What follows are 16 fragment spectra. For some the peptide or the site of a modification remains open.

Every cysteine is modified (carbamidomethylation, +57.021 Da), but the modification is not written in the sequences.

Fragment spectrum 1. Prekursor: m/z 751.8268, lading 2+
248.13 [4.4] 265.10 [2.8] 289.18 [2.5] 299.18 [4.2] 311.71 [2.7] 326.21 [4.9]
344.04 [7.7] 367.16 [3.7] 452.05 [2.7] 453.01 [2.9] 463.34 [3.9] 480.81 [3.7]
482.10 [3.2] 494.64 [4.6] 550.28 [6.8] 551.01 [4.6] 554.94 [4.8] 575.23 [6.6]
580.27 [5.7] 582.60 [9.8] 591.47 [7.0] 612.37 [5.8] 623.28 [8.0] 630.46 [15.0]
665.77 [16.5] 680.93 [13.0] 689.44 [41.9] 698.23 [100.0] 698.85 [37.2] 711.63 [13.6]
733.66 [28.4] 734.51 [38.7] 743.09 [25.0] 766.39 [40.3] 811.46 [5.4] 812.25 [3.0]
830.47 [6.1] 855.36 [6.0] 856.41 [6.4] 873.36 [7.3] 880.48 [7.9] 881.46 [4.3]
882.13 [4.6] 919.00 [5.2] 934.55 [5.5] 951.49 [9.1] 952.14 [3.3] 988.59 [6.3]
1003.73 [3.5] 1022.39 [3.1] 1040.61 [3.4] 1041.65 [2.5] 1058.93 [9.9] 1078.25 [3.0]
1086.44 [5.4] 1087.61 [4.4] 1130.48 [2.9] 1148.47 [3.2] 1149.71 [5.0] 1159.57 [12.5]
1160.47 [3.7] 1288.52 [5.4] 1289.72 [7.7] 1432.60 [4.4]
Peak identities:
ion	m/z
y(2)	248.13
y(4)	463.34
y(5)	550.28
y(7)	873.36
y(10)	1159.57
y(10)++	580.27
y(11)	1288.52
b(3)	344.04
b(6)	630.46
y(7)-H2O	855.36
y(7)-NH3	856.41
b(3)-H2O	326.21
b(6)-H2O	612.37
b(9)-H2O	1022.39
precursor-H2O++	743.09
y(10) M+1	1160.47
Rank 1: TLETANCM[Dioxidation]SSQTK
Reliability: highly likely
Neutral mass: 1501.639 Da

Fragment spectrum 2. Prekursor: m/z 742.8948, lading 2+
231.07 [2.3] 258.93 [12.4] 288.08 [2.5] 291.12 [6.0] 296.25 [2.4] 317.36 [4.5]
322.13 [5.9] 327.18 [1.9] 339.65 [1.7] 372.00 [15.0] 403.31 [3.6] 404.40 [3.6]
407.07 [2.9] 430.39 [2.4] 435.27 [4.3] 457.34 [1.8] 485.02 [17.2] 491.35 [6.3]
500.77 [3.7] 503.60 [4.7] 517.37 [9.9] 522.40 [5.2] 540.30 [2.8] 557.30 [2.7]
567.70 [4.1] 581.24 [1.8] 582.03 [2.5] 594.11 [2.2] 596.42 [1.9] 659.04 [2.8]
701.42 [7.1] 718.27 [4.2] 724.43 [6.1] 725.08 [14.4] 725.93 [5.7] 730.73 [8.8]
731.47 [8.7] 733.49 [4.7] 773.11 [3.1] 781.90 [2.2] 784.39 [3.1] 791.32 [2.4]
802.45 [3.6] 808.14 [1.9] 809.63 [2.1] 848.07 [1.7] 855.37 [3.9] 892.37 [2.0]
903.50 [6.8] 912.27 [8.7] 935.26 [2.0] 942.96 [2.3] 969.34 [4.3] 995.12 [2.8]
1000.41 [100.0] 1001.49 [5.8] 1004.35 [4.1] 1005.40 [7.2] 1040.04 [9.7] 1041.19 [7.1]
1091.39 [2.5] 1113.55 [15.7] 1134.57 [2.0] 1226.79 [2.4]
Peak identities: none made
Rank 1: unknown
Neutral mass: 1483.775 Da

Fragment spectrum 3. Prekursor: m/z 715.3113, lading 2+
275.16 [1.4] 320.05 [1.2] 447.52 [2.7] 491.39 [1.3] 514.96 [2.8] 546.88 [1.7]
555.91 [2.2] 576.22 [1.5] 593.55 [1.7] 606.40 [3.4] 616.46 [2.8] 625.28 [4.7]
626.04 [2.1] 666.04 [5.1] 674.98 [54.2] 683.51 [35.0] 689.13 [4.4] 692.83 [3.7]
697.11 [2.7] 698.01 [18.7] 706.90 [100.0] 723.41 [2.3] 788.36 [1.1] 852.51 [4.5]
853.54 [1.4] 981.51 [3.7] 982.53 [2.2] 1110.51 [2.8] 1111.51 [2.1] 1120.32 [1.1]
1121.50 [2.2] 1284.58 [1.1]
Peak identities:
ion	m/z
y(2)	275.16
y(4)	447.52
y(6)	723.41
y(7)	852.51
y(8)	981.51
y(9)	1110.51
y(9)++	555.91
y(10)++	606.40
b(5)-H2O	689.13
y(7) M+1	853.54
y(8) M+1	982.53
y(9) M+1	1111.51
Rank 1: W[Dioxidation]TEEEM[Oxidation]ETAKK
Reliability: highly likely
Neutral mass: 1428.608 Da

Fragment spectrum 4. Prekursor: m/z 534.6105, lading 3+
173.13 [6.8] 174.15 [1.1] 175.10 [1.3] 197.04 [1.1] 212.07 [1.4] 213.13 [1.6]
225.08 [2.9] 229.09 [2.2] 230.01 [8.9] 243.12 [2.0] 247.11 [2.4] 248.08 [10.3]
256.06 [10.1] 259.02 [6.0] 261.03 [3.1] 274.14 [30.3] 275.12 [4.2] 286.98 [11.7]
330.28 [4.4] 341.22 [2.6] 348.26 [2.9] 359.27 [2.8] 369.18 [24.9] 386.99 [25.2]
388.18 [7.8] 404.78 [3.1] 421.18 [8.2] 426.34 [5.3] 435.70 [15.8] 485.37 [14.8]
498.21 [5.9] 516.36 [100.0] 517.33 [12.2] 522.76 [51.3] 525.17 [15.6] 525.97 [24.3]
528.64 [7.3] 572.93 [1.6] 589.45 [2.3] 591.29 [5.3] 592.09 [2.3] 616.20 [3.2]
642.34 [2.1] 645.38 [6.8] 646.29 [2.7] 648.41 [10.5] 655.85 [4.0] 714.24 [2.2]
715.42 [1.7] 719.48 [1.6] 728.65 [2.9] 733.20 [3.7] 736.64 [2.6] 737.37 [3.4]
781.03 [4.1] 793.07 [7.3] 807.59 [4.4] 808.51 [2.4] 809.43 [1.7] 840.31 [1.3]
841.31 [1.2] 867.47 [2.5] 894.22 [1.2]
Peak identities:
ion	m/z
y(2)	274.14
b(3)	386.99
y(2)-H2O	256.06
b(3)-H2O	369.18
a(2) or y(4)++	230.01
b(3) M+1	388.18
Rank 1: QEESADARAPSGKVR selected as M+1
Reliability: about even
Neutral mass: 1600.810 Da (M+1 peak)

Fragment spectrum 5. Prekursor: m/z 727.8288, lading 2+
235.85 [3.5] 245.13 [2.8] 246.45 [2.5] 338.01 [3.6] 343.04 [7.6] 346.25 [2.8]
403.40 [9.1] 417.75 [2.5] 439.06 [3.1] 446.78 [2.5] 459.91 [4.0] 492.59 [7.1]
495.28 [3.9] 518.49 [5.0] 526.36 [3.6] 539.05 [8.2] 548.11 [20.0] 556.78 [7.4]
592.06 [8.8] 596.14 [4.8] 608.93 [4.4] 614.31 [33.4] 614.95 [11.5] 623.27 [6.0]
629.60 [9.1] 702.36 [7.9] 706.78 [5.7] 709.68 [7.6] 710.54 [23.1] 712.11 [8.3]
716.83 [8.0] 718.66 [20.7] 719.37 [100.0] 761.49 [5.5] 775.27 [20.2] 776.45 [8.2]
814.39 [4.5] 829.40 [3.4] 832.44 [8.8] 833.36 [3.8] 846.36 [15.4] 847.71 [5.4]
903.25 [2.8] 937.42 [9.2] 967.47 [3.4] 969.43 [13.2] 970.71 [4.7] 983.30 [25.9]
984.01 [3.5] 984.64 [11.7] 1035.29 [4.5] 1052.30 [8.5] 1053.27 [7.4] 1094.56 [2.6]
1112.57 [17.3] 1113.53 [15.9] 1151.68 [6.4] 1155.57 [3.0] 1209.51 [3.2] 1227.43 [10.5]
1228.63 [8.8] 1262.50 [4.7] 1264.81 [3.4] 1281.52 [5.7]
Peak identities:
ion	m/z
y(3)	403.40
y(6)	775.27
y(7)	846.36
y(8)	983.30
y(9)	1112.57
y(9)++	556.78
y(10)	1227.43
y(10)++	614.31
b(3)	343.04
b(8)	937.42
b(9)	1052.30
y(7)-NH3	829.40
y(9)-H2O	1094.56
y(10)-H2O	1209.51
b(5)-NH3	592.06
b(9)-NH3	1035.29
b(11)-H2O	1262.50
precursor-H2O++	718.66
y(6) M+1	776.45
y(10) M+1	1228.63
Rank 1: NIDEHANE[Methyl]DVER
Reliability: more likely than not
Other contenders: NIDE[Methyl]HANEDVER (less likely)
Neutral mass: 1453.643 Da

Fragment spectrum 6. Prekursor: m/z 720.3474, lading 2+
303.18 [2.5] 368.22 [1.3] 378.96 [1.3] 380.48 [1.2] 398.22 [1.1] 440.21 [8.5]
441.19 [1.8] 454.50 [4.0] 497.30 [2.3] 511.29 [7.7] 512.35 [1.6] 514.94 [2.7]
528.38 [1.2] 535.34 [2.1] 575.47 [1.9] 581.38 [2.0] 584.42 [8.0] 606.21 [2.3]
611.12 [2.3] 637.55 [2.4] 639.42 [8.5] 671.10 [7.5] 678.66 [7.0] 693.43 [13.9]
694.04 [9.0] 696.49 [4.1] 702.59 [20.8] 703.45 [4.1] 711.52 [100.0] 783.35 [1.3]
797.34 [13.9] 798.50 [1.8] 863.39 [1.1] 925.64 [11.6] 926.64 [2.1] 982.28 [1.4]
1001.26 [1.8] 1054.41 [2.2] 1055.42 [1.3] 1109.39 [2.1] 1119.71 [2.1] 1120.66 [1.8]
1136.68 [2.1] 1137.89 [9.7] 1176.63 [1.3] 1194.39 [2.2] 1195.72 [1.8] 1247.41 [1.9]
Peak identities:
ion	m/z
y(3)	303.18
y(4)	440.21
y(5)	511.29
y(6)	639.42
y(8)	797.34
y(9)	925.64
y(10)	1054.41
y(11)++	584.42
b(11)	1194.39
b(4)-H2O	497.30
b(6)-H2O	696.49
precursor-H2O++	711.52
y(4) M+1	441.19
y(5) M+1	512.35
y(8) M+1	798.50
y(9) M+1	926.64
y(10) M+1	1055.42
Rank 1: E[Methyl]ELEQASQAHGAR
Reliability: about even
Other contenders: EE[Methyl]LEQASQAHGAR (about even)
Neutral mass: 1438.680 Da

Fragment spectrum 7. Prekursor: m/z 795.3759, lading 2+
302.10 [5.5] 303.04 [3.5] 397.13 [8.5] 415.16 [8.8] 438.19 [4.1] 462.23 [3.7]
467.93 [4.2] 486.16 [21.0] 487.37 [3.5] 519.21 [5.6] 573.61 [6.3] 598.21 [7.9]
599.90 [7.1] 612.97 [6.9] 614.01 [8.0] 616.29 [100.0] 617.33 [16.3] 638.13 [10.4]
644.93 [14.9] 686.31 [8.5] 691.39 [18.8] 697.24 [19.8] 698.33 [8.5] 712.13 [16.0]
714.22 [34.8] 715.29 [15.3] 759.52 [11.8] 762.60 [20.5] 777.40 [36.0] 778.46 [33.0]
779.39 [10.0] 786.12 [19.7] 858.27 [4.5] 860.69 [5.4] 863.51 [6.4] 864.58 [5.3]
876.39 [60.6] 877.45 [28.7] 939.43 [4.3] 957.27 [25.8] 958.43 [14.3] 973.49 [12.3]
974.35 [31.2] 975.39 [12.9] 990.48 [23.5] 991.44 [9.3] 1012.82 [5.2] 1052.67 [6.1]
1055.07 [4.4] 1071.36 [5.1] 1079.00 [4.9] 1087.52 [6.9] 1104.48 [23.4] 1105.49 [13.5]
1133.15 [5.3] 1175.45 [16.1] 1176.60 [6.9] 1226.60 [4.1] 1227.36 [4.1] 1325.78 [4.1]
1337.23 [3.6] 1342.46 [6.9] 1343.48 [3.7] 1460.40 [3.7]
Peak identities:
ion	m/z
y(4)	462.23
y(5)	519.21
y(6)	616.29
y(8)	876.39
y(9)	990.48
y(10)	1104.48
y(11)	1175.45
y(12)++	644.93
b(3)	302.10
b(4)	415.16
b(5)	486.16
b(7)	714.22
b(9)	974.35
b(10)	1071.36
b(13)	1342.46
y(6)-H2O	598.21
y(9)-NH3	973.49
y(10)-NH3	1087.52
b(4)-H2O	397.13
b(7)-NH3	697.24
b(9)-NH3	957.27
a(7)	686.31
precursor-H2O++	786.12
y(6) M+1	617.33
b(7)-NH3 M+1	698.33
b(7) M+1	715.29
y(8) M+1	877.45
b(9)-NH3 M+1	958.43
b(9) M+1	975.39
y(9) M+1	991.44
y(10) M+1	1105.49
y(11) M+1	1176.60
b(13) M+1	1343.48
Rank 1: [Acetyl]-DGSLANNPYPGDVTK
Reliability: highly likely
Neutral mass: 1588.737 Da

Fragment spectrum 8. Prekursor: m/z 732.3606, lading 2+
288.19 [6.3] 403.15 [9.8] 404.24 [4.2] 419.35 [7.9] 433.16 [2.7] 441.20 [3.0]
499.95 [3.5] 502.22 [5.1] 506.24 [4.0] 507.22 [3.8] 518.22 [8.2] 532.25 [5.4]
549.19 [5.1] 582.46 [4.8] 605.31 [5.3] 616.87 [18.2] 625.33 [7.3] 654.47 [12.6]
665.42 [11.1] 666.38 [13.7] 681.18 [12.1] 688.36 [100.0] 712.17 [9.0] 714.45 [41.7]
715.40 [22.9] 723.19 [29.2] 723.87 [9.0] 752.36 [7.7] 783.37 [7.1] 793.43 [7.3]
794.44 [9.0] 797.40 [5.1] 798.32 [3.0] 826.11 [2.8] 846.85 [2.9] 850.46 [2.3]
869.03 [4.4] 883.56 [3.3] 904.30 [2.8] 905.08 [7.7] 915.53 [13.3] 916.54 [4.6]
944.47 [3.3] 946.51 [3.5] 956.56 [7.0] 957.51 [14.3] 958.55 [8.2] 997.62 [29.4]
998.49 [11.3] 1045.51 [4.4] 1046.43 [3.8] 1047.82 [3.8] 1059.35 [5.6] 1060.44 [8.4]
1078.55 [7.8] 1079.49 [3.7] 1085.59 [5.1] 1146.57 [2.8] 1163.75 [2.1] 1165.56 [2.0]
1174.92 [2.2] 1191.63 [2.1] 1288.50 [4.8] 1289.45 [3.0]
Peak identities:
ion	m/z
y(3)	419.35
y(4)	518.22
y(5)	681.18
y(6)	752.36
y(7)	915.53
y(8)	1078.55
y(10)++	654.47
b(5)	549.19
b(6)	712.17
b(7)	783.37
b(8)	946.51
b(9)	1045.51
b(10)	1146.57
y(8)-H2O	1060.44
b(5)-NH3	532.25
precursor-H2O++	723.19
y(7) M+1	916.54
y(8) M+1	1079.49
Rank 1: GVTQYYAYVTE[Methyl]R
Reliability: highly likely
Neutral mass: 1462.707 Da

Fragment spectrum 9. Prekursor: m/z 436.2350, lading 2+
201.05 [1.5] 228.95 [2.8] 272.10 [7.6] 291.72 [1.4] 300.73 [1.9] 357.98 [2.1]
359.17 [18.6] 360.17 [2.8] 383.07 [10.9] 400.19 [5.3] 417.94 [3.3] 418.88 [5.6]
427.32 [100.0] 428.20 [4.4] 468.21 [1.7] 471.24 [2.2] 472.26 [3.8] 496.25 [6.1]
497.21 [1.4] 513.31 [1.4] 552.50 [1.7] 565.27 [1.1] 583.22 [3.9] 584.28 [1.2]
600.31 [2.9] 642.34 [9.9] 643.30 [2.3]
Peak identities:
ion	m/z
y(3)	359.17
y(4)	472.26
b(3)	400.19
b(3)-NH3	383.07
b(4)-NH3	496.25
precursor-H2O++	427.32
y(3) M+1	360.17
b(4)-NH3 M+1	497.21
Rank 1: QE[Methyl]QLSPR
Reliability: highly likely
Neutral mass: 870.455 Da

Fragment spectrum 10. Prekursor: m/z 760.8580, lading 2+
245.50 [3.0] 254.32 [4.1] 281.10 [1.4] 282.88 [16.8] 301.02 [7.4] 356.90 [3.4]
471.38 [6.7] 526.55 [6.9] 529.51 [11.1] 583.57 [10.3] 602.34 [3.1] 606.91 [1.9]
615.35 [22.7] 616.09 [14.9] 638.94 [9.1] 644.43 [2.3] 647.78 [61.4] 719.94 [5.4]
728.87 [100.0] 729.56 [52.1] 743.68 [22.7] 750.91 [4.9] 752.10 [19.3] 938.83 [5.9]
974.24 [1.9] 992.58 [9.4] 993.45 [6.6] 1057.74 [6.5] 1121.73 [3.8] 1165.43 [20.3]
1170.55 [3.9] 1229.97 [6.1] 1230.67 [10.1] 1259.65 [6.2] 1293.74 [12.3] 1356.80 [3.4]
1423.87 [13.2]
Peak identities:
ion	m/z
y(4)	529.51
y(5)	644.43
y(10)	1293.74
b(5)	583.57
b(8)	992.58
b(9)	1121.73
b(6)-NH3	729.56
b(10)-H2O	1259.65
b(11)-H2O	1356.80
precursor-H2O++	752.10
b(8) M+1	993.45
Rank 1: VKPEEM[Dioxidation]MDERPK
Reliability: about even
Other contenders: VKPEEMM[Dioxidation]DERPK (less likely)
Neutral mass: 1519.701 Da

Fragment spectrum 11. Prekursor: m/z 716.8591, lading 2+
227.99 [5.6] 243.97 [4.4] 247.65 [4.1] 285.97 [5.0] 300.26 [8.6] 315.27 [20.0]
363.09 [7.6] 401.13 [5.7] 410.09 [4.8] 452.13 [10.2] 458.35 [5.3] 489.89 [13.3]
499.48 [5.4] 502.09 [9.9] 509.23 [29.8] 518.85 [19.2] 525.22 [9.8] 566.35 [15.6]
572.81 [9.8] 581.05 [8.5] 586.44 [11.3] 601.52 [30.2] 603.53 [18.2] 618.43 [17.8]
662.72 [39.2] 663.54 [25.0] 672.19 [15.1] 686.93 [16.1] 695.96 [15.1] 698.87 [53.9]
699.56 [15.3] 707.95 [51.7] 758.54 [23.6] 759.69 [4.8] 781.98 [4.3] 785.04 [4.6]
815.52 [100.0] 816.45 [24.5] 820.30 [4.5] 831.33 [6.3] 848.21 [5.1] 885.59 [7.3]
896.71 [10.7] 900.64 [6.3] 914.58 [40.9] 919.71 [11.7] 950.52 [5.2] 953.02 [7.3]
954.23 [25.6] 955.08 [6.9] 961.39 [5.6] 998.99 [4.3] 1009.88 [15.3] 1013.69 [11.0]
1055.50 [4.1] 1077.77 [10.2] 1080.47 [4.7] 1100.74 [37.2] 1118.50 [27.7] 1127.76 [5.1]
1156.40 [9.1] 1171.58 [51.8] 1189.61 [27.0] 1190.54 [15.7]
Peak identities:
ion	m/z
y(3)	315.27
y(5)	499.48
y(6)	586.44
y(8)	758.54
y(9)	815.52
y(10)	914.58
y(13)	1171.58
b(6)	618.43
b(12)	1118.50
b(13)	1189.61
precursor-H2O++	707.95
y(8) M+1	759.69
y(9) M+1	816.45
b(13) M+1	1190.54
Rank 1: CTGGE[Methyl]VGATSALAPK
Reliability: highly likely
Neutral mass: 1431.704 Da

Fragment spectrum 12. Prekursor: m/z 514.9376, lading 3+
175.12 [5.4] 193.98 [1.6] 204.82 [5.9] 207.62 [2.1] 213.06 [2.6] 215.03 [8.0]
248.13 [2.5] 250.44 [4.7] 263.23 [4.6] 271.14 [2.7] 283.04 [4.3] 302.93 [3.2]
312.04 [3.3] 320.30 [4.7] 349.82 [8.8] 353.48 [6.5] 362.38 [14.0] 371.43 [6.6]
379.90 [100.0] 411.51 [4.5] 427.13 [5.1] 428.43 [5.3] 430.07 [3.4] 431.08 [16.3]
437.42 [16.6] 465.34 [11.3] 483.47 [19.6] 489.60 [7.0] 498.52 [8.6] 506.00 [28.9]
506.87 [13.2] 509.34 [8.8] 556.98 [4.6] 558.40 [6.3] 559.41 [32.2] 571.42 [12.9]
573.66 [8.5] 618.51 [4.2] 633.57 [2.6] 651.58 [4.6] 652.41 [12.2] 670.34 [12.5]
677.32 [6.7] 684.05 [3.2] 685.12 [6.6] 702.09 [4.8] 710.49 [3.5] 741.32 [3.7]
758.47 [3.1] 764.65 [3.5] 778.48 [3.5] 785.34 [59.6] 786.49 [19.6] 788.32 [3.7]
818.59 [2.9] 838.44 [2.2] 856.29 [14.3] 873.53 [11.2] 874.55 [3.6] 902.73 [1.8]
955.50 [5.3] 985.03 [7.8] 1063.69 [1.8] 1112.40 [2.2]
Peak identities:
ion	m/z
y(1)	175.12
y(3)	431.08
y(4)	559.41
y(6)	758.47
y(6)++	379.90
y(7)	873.53
y(7)++	437.42
b(3)++	215.03
b(5)	571.42
b(6)	670.34
b(7)	785.34
b(8)	856.29
b(10)	1112.40
b(10)++	556.98
b(6)-H2O	652.41
b(8)-H2O	838.44
precursor-H2O+++	509.34
b(7) M+1	786.49
y(7) M+1	874.55
Rank 1: RE[Methyl]EAAVDAQQQKR
Reliability: about even
Other contenders: REE[Methyl]AAVDAQQQKR (less likely); R[Methyl]EEAAVDAQQQKR (less likely)
Neutral mass: 1541.791 Da

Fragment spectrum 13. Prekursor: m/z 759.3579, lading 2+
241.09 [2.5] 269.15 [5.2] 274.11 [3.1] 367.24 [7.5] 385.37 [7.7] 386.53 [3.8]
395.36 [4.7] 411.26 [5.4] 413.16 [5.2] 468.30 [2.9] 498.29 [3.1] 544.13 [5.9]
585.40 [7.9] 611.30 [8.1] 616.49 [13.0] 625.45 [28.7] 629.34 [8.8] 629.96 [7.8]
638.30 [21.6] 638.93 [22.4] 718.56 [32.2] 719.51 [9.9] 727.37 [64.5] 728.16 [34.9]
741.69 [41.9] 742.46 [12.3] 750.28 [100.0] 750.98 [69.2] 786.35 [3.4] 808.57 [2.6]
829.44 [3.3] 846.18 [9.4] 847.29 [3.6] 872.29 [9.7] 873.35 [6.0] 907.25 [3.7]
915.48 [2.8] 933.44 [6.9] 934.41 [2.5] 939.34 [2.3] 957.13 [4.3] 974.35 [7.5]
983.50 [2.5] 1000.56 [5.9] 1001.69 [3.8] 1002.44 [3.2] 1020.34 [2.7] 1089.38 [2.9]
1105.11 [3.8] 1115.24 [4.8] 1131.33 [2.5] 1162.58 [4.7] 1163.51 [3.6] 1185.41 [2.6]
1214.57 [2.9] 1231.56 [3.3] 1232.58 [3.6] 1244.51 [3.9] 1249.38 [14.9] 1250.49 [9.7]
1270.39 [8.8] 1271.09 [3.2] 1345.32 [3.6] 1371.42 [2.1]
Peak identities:
ion	m/z
y(4)	498.29
y(5)	585.40
y(7)	846.18
y(8)	974.35
y(10)	1162.58
y(11)	1249.38
y(11)++	625.45
b(2)	269.15
b(4)	413.16
b(5)	544.13
b(7)	786.35
b(8)	933.44
b(9)	1020.34
b(11)	1270.39
b(12)	1371.42
y(11)-H2O	1231.56
y(11)-NH3	1232.58
y(11)-H2O++	616.49
b(9)-H2O	1002.44
b(10)-H2O	1115.24
a(2)	241.09
precursor-H2O++	750.28
y(7) M+1	847.29
b(8) M+1	934.41
y(10) M+1	1163.51
y(11) M+1	1250.49
Rank 1: [Delta:H(2)C(2)]-LESGMQNM[Oxidation]SIHTK
Reliability: highly likely
Neutral mass: 1516.701 Da

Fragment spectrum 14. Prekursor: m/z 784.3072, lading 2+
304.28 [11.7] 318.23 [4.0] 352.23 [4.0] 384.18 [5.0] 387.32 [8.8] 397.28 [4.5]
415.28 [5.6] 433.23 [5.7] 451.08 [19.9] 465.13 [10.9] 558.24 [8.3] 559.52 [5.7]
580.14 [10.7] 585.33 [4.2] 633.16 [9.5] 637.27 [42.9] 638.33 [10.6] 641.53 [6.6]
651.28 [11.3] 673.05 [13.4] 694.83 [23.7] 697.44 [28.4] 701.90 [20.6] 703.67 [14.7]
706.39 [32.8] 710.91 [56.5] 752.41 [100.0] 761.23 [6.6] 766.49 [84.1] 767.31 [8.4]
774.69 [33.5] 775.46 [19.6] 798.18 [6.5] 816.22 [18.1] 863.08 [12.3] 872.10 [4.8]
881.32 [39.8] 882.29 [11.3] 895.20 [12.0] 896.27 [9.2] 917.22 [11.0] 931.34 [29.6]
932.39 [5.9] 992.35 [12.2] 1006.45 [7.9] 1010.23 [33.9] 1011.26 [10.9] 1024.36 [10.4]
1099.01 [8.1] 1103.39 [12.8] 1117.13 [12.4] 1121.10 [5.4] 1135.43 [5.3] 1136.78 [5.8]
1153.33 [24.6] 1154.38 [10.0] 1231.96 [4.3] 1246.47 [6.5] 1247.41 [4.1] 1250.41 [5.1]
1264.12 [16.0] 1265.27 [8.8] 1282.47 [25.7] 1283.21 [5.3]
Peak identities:
ion	m/z
y(2)	304.28
y(3)	451.08
y(4)	580.14
y(5)	637.27
y(6)	752.41
y(7)	881.32
y(8)	1010.23
y(9)	1153.33
y(10)	1282.47
y(11)++	706.39
b(4)	415.28
b(5)	558.24
b(7)	816.22
b(8)	931.34
b(10)	1117.13
b(12)++	710.91
y(3)-H2O	433.23
y(8)-H2O	992.35
y(9)-H2O	1135.43
b(7)-H2O	798.18
b(11)-H2O	1246.47
y(5) M+1	638.33
y(7) M+1	882.29
b(8) M+1	932.39
y(8) M+1	1011.26
y(9) M+1	1154.38
b(11)-H2O M+1	1247.41
Rank 1: GVEEE[Methyl]EEDGEM[Oxidation]RE
Reliability: more likely than not
Other contenders: GVEEEEE[Methyl]DGEM[Oxidation]RE (less likely); GVEEEE[Methyl]EDGEM[Oxidation]RE (less likely)
Neutral mass: 1566.600 Da

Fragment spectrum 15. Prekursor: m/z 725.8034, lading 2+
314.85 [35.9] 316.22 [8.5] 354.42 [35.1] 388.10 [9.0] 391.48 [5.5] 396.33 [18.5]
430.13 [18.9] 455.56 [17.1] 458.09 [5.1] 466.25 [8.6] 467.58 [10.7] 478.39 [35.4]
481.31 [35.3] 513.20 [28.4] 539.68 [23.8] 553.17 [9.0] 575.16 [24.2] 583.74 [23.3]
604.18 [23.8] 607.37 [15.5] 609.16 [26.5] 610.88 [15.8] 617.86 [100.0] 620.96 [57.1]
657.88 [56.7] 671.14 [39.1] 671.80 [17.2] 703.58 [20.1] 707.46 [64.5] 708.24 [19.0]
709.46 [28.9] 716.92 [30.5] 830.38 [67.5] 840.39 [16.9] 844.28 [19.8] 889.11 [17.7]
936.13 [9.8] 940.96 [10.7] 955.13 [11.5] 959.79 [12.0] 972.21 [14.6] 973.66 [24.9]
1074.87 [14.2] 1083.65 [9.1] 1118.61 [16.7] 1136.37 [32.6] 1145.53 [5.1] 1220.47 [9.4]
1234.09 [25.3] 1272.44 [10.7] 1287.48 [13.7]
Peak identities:
ion	m/z
y(8)	830.38
y(9)	973.66
y(11)++	617.86
b(5)	620.96
b(10)	1136.37
b(4) or y(9)-H2O++	478.39
precursor-H2O++	716.92
Rank 1: SECTE[Methyl]EAEEGPAK
Reliability: less likely
Other contenders: SECTEEAEE[Methyl]GPAK (less likely); SECTEEAE[Methyl]EGPAK (less likely); SECTEE[Methyl]AEEGPAK (less likely)
Neutral mass: 1449.592 Da

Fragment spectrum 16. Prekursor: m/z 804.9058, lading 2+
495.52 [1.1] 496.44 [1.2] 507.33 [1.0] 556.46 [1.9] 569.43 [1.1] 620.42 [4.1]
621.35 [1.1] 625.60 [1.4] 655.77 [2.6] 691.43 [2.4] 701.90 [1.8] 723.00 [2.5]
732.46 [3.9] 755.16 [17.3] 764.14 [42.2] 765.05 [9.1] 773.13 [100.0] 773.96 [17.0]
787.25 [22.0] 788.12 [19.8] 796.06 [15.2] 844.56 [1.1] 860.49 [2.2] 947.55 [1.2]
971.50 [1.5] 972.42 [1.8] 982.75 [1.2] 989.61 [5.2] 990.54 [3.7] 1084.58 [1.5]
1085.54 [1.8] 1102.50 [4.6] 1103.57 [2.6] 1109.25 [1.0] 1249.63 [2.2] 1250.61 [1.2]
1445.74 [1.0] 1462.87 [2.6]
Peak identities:
ion	m/z
y(4)	507.33
y(5)	620.42
b(7)	989.61
b(8)	1102.50
b(9)	1249.63
b(11)	1462.87
b(7)-H2O	971.50
b(8)-H2O	1084.58
b(11)-NH3	1445.74
b(11)-H2O++	723.00
precursor-H2O++	796.06
y(5) M+1	621.35
b(7) M+1	990.54
b(8) M+1	1103.57
b(9) M+1	1250.61
Rank 1: [Acetyl]-QLREYQELM[Oxidation]NVK
Reliability: less likely
Neutral mass: 1607.797 Da

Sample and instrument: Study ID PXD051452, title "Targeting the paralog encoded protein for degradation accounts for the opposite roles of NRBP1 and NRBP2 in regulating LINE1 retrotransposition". The sample derives from Homo sapiens. The peptides come from proteins digested with trypsin. Fragments were measured at unit resolution, so match them within 0.5 m/z.